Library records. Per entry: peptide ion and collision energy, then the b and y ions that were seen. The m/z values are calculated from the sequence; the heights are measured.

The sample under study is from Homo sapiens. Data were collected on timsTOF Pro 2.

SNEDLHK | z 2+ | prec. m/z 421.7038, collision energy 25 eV
moz = 284.172; abundance = 21; label = y2
moz = 397.256; abundance = 9; label = y3
moz = 446.152; abundance = 16; label = b4
moz = 512.283; abundance = 34; label = y4
moz = 559.236; abundance = 7; label = b5
moz = 641.325; abundance = 100; label = y5
moz = 696.295; abundance = 9; label = b6
moz = 755.368; abundance = 8; label = y6

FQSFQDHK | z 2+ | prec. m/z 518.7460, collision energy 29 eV
moz = 276.134; abundance = 17; label = b2
moz = 284.172; abundance = 36; label = y2
moz = 363.166; abundance = 18; label = b3
moz = 399.199; abundance = 13; label = y3
moz = 510.235; abundance = 26; label = b4
moz = 527.257; abundance = 7; label = y4
moz = 674.326; abundance = 17; label = y5
moz = 761.358; abundance = 100; label = y6
moz = 889.416; abundance = 26; label = y7
moz = 890.379; abundance = 11; label = b7

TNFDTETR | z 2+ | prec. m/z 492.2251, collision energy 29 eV
moz = 216.098; abundance = 46; label = b2
moz = 276.167; abundance = 78; label = y2
moz = 363.166; abundance = 62; label = b3
moz = 405.209; abundance = 50; label = y3
moz = 506.257; abundance = 100; label = y4
moz = 621.284; abundance = 68; label = y5
moz = 768.352; abundance = 99; label = y6
moz = 882.395; abundance = 12; label = y7

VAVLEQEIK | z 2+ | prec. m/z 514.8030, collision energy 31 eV
moz = 270.181; abundance = 41; label = b3
moz = 517.298; abundance = 22; label = y4
moz = 646.341; abundance = 69; label = y5
moz = 759.425; abundance = 100; label = y6
moz = 858.493; abundance = 80; label = y7
moz = 929.530; abundance = 34; label = y8

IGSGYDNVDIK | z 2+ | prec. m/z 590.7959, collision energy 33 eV
moz = 258.145; abundance = 93; label = b3
moz = 260.197; abundance = 41; label = y2
moz = 375.224; abundance = 61; label = y3
moz = 474.292; abundance = 49; label = y4
moz = 478.230; abundance = 17; label = b5
moz = 588.335; abundance = 20; label = y5
moz = 593.257; abundance = 17; label = b6
moz = 703.362; abundance = 80; label = y6
moz = 866.425; abundance = 100; label = y7
moz = 921.395; abundance = 54; label = b9
moz = 923.447; abundance = 95; label = y8
moz = 1010.479; abundance = 37; label = y9
moz = 1067.500; abundance = 19; label = y10

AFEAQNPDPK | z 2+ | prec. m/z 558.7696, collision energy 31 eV
moz = 219.113; abundance = 82; label = b2
moz = 244.166; abundance = 100; label = y2
moz = 348.155; abundance = 98; label = b3
moz = 419.193; abundance = 86; label = b4
moz = 456.245; abundance = 45; label = y4
moz = 570.288; abundance = 45; label = y5
moz = 769.384; abundance = 20; label = y7
moz = 873.374; abundance = 84; label = b8
moz = 898.427; abundance = 57; label = y8

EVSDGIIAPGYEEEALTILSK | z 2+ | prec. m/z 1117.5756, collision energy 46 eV
moz = 316.150; abundance = 31; label = b3
moz = 347.229; abundance = 16; label = y3
moz = 431.177; abundance = 22; label = b4
moz = 460.313; abundance = 34; label = y4
moz = 488.199; abundance = 45; label = b5
moz = 561.361; abundance = 34; label = y5
moz = 601.283; abundance = 59; label = b6
moz = 674.445; abundance = 31; label = y6
moz = 714.367; abundance = 84; label = b7
moz = 745.482; abundance = 32; label = y7
moz = 785.404; abundance = 100; label = b8
moz = 882.457; abundance = 26; label = b9
moz = 1102.542; abundance = 30; label = b11
moz = 1132.610; abundance = 25; label = y10
moz = 1449.747; abundance = 29; label = y13

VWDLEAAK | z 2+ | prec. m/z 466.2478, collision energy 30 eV
moz = 289.187; abundance = 68; label = y3
moz = 418.230; abundance = 41; label = y4
moz = 514.266; abundance = 30; label = b4
moz = 531.314; abundance = 42; label = y5
moz = 646.341; abundance = 100; label = y6
moz = 832.420; abundance = 39; label = y7

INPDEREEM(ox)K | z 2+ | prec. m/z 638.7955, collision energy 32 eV
moz = 228.134; abundance = 100; label = b2
moz = 294.148; abundance = 70; label = y2
moz = 569.257; abundance = 37; label = b5
moz = 708.334; abundance = 53; label = y5
moz = 837.377; abundance = 73; label = y6
moz = 854.400; abundance = 53; label = b7
moz = 952.404; abundance = 54; label = y7
moz = 983.443; abundance = 16; label = b8
moz = 1049.457; abundance = 47; label = y8
moz = 1163.500; abundance = 73; label = y9

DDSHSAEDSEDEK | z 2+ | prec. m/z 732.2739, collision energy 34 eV
moz = 276.155; abundance = 33; label = y2
moz = 391.182; abundance = 57; label = y3
moz = 455.152; abundance = 100; label = b4
moz = 520.225; abundance = 32; label = y4
moz = 542.184; abundance = 48; label = b5
moz = 607.257; abundance = 69; label = y5
moz = 613.221; abundance = 10; label = b6
moz = 722.284; abundance = 36; label = y6
moz = 742.264; abundance = 28; label = b7
moz = 851.326; abundance = 20; label = y7
moz = 857.291; abundance = 50; label = b8
moz = 922.364; abundance = 52; label = y8
moz = 944.323; abundance = 4; label = b9
moz = 1009.396; abundance = 52; label = y9
moz = 1073.365; abundance = 9; label = b10
moz = 1146.455; abundance = 4; label = y10
moz = 1188.392; abundance = 24; label = b11
moz = 1317.435; abundance = 5; label = b12

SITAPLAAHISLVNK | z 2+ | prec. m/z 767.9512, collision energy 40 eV
moz = 201.123; abundance = 100; label = b2
moz = 261.156; abundance = 59; label = y2
moz = 302.171; abundance = 92; label = b3
moz = 360.224; abundance = 29; label = y3
moz = 373.208; abundance = 59; label = b4
moz = 470.261; abundance = 72; label = b5
moz = 473.308; abundance = 47; label = y4
moz = 560.340; abundance = 13; label = y5
moz = 583.345; abundance = 34; label = b6
moz = 673.424; abundance = 46; label = y6
moz = 725.419; abundance = 13; label = b8
moz = 810.483; abundance = 29; label = y7
moz = 881.520; abundance = 56; label = y8
moz = 952.557; abundance = 38; label = y9
moz = 975.562; abundance = 27; label = b10
moz = 1065.641; abundance = 49; label = y10
moz = 1162.694; abundance = 62; label = y11
moz = 1175.678; abundance = 13; label = b12
moz = 1233.731; abundance = 14; label = y12

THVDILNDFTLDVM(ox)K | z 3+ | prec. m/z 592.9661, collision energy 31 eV
moz = 239.114; abundance = 31; label = b2
moz = 294.148; abundance = 7; label = y2
moz = 338.182; abundance = 18; label = b3
moz = 361.691; abundance = 27; label = y6++
moz = 393.217; abundance = 28; label = y3
moz = 435.225; abundance = 15; label = y7++
moz = 453.209; abundance = 35; label = b4
moz = 454.727; abundance = 37; label = b8++
moz = 508.244; abundance = 37; label = y4
moz = 566.293; abundance = 94; label = b5
moz = 578.785; abundance = 27; label = b10++
moz = 621.328; abundance = 96; label = y5
moz = 635.327; abundance = 39; label = b11++
moz = 679.377; abundance = 51; label = b6
moz = 722.375; abundance = 100; label = y6
moz = 793.420; abundance = 28; label = b7
moz = 838.422; abundance = 13; label = y14++
moz = 869.444; abundance = 7; label = y7
moz = 908.447; abundance = 27; label = b8
moz = 984.471; abundance = 6; label = y8
moz = 1098.514; abundance = 25; label = y9
moz = 1269.647; abundance = 15; label = b11

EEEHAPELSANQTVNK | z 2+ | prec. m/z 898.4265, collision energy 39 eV
moz = 261.156; abundance = 47; label = y2
moz = 461.272; abundance = 85; label = y4
moz = 525.194; abundance = 53; label = b4
moz = 596.231; abundance = 75; label = b5
moz = 693.284; abundance = 100; label = b6
moz = 703.373; abundance = 67; label = y6
moz = 774.410; abundance = 38; label = y7
moz = 1271.659; abundance = 43; label = y12